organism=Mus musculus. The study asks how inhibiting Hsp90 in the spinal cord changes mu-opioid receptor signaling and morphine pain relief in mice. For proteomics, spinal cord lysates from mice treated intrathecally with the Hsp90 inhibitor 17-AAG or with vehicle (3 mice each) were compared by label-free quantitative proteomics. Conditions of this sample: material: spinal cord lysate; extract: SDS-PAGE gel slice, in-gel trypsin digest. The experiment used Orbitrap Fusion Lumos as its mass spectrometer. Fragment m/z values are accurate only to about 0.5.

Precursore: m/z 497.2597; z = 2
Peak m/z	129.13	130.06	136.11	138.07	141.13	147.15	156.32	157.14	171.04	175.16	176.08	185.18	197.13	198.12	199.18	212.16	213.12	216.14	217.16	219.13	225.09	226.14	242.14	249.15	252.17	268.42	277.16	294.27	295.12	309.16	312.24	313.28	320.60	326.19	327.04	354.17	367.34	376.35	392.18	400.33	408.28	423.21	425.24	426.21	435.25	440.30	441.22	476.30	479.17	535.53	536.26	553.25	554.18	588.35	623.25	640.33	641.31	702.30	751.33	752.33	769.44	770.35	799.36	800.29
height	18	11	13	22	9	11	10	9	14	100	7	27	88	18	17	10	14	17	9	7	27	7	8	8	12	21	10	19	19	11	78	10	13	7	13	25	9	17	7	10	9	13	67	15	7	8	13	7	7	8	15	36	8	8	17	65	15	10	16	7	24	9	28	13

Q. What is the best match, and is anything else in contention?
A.
- (-17.03)-QLESQLHR, 99%

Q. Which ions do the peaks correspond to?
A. 175.16 (y1), 312.24 (y2), 425.24 (y3), 553.25 (y4), 277.16 (y4^2), 640.33 (y5), 769.44 (y6), 225.09 (b2), 354.17 (b3), 441.22 (b4), 536.26 (y4-NH3), 423.21 (b4-H2O), 197.13 (a2), 326.19 (a3), 426.21 (y3 iso1), 554.18 (y4 iso1), 641.31 (y5 iso1), 770.35 (y6 iso1)

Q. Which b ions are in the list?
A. b2, b3 and b4.

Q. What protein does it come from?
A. Dystrophin (Dmd, P11531), residues 3578 to 3585.

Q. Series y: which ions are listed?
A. y1, y2, y3, y4, y5 and y6.

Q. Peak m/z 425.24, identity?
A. The peak at m/z 425.24 belongs to y3, i.e. the last 3 residues (LHR), charge 1+.